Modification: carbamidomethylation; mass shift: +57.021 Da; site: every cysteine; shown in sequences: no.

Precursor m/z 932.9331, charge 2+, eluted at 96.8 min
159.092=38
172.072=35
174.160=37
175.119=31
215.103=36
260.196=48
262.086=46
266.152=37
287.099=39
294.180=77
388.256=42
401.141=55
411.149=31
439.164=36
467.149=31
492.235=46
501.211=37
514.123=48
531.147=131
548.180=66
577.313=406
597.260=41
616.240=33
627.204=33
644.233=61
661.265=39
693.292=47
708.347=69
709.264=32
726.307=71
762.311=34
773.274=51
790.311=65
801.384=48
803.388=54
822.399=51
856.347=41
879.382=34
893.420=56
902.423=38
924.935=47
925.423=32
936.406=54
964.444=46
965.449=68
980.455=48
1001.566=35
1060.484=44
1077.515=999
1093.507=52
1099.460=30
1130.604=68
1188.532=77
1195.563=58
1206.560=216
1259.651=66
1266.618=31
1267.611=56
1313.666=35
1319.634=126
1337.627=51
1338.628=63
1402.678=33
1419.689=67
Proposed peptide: VDMTCEEEEQLLQLK
Confidence: 60%
Also possible: none
Interpreted peaks:
159.092=38 = none
172.072=35 = none
174.160=37 = none
175.119=31 = none
215.103=36 = b2
260.196=48 = y2
262.086=46 = none
266.152=37 = none
287.099=39 = none
294.180=77 = none
388.256=42 = y3
401.141=55 = none
411.149=31 = none
439.164=36 = none
467.149=31 = none
492.235=46 = none
501.211=37 = none
514.123=48 = none
531.147=131 = none
548.180=66 = none
577.313=406 = none
597.260=41 = none
616.240=33 = none
627.204=33 = none
644.233=61 = none
661.265=39 = none
693.292=47 = none
708.347=69 = none
709.264=32 = none
726.307=71 = none
762.311=34 = none
773.274=51 = none
790.311=65 = none
801.384=48 = none
803.388=54 = none
822.399=51 = none
856.347=41 = none
879.382=34 = none
893.420=56 = none
902.423=38 = none
924.935=47 = none
925.423=32 = none
936.406=54 = none
964.444=46 = none
965.449=68 = none
980.455=48 = none
1001.566=35 = none
1060.484=44 = none
1077.515=999 = none
1093.507=52 = none
1099.460=30 = none
1130.604=68 = none
1188.532=77 = none
1195.563=58 = none
1206.560=216 = none
1259.651=66 = none
1266.618=31 = none
1267.611=56 = none
1313.666=35 = none
1319.634=126 = none
1337.627=51 = none
1338.628=63 = none
1402.678=33 = none
1419.689=67 = none

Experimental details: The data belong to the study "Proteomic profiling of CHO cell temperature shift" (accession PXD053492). The sample was sourced from Cricetulus griseus. The sample: strain: CHO-K1 (monoclonal antibody producing); material: cells; medium: SFM-II; treatment: temperature shift to 31 °C. Enzymatic digestion was performed using trypsin. Recorded with HCD fragmentation (instrument: Orbitrap Eclipse).